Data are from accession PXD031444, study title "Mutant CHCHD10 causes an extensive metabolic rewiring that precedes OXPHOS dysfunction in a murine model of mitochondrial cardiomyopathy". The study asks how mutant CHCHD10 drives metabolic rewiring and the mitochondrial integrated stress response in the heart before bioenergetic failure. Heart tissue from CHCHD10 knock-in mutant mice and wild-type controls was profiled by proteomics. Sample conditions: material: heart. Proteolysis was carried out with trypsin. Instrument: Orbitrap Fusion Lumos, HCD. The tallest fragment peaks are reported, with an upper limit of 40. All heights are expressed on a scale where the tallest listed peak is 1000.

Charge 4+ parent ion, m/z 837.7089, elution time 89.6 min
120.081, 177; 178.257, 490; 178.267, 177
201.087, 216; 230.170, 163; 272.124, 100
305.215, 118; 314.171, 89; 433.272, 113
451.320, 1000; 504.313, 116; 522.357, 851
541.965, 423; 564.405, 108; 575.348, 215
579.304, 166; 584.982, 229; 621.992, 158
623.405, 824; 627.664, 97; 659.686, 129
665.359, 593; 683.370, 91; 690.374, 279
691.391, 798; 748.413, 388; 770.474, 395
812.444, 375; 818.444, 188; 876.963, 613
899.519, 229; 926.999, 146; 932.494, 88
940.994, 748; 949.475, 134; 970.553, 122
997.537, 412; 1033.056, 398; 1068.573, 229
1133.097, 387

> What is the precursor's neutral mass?
3346.806 Da, i.e. (m/z − 1.00728) × 4.

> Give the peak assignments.
120.081 imm(F), 201.087 internal AE, 272.124 internal AAE, 305.215 intact tag, 314.171 internal AEL, 433.272 b1, 451.320 y1, 504.313 b2, 522.357 y2, 575.348 b3, 623.405 y3, 690.374 b4, 691.391 b7²⁺, 748.413 b8²⁺, 770.474 y4, 812.444 b9²⁺, 876.963 b10²⁺, 899.519 y5, 926.999 y14²⁺, 940.994 b11²⁺, 949.475 b6, 970.553 y6, 997.537 b12²⁺, 1033.056 b13²⁺, 1068.573 b14²⁺, 1133.097 b15²⁺

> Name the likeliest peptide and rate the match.
[TMTpro]-QAADQMK[TMTpro]NQEQLAAELAEFTAK[TMTpro]
P(correct): 99%

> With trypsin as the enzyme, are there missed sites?
1, C-terminal to K7.